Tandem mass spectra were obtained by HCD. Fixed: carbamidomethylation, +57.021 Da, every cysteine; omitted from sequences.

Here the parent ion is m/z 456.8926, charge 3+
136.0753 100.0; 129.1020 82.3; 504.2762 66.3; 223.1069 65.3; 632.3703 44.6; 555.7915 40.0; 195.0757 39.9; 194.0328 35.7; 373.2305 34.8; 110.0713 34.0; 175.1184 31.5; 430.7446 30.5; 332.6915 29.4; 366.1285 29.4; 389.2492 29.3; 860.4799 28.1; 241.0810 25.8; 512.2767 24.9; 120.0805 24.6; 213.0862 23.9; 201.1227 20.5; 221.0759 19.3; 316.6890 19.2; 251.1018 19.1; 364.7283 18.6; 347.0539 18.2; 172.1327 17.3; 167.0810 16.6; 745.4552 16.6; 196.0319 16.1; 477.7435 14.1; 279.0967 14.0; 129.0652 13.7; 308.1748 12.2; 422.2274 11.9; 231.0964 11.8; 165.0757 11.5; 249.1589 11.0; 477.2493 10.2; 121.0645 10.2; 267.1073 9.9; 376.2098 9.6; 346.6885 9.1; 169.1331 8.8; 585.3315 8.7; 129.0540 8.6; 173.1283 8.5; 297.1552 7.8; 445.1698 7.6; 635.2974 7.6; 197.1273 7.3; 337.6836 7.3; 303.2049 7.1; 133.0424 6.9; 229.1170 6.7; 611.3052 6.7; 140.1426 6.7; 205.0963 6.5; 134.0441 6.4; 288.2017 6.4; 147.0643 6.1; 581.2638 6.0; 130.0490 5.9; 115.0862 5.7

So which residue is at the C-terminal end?
R, that is, arginine.

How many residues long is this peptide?
11 residues in total.

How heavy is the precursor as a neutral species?
Multiplying (m/z − 1.00728) by 3 gives a neutral mass of 1367.656 Da.

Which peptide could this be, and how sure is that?
EESYDLKDTLR
Confidence: almost certain, 99%
Alternatives: n/a

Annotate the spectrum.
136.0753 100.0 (imm Y); 129.1020 82.3 (none); 504.2762 66.3 (y4); 223.1069 65.3 (internal-SY-CO); 632.3703 44.6 (y5); 555.7915 40.0 (y9²⁺); 195.0757 39.9 (none); 194.0328 35.7 (none); 373.2305 34.8 (y6²⁺); 110.0713 34.0 (none); 175.1184 31.5 (y1); 430.7446 30.5 (y7²⁺); 332.6915 29.4 (none); 366.1285 29.4 (internal-SYD); 389.2492 29.3 (y3); 860.4799 28.1 (y7); 241.0810 25.8 (b2-H2O); 512.2767 24.9 (y8²⁺); 120.0805 24.6 (none); 213.0862 23.9 (none); 201.1227 20.5 (internal-DL-CO); 221.0759 19.3 (none); 316.6890 19.2 (y5²⁺); 251.1018 19.1 (internal-SY); 364.7283 18.6 (none); 347.0539 18.2 (none); 172.1327 17.3 (none); 167.0810 16.6 (none); 745.4552 16.6 (y6); 196.0319 16.1 (none); 477.7435 14.1 (none); 279.0967 14.0 (internal-YD); 129.0652 13.7 (none); 308.1748 12.2 (y5-NH3²⁺); 422.2274 11.9 (y7-NH3²⁺); 231.0964 11.8 (a2); 165.0757 11.5 (none); 249.1589 11.0 (none); 477.2493 10.2 (none); 121.0645 10.2 (none); 267.1073 9.9 (none); 376.2098 9.6 (none); 346.6885 9.1 (none); 169.1331 8.8 (none); 585.3315 8.7 (none); 129.0540 8.6 (none); 173.1283 8.5 (none); 297.1552 7.8 (none); 445.1698 7.6 (none); 635.2974 7.6 (none); 197.1273 7.3 (none); 337.6836 7.3 (none); 303.2049 7.1 (none); 133.0424 6.9 (none); 229.1170 6.7 (internal-DL); 611.3052 6.7 (y10-H2O²⁺); 140.1426 6.7 (none); 205.0963 6.5 (none); 134.0441 6.4 (none); 288.2017 6.4 (y2); 147.0643 6.1 (none); 581.2638 6.0 (none); 130.0490 5.9 (none); 115.0862 5.7 (none)

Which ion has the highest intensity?
m/z 136.0753: imm Y, the immonium ion of tyrosine.

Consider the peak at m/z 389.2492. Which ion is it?
At m/z 389.2492 the ion is y3, which denotes the last 3 residues (TLR), charge 1+.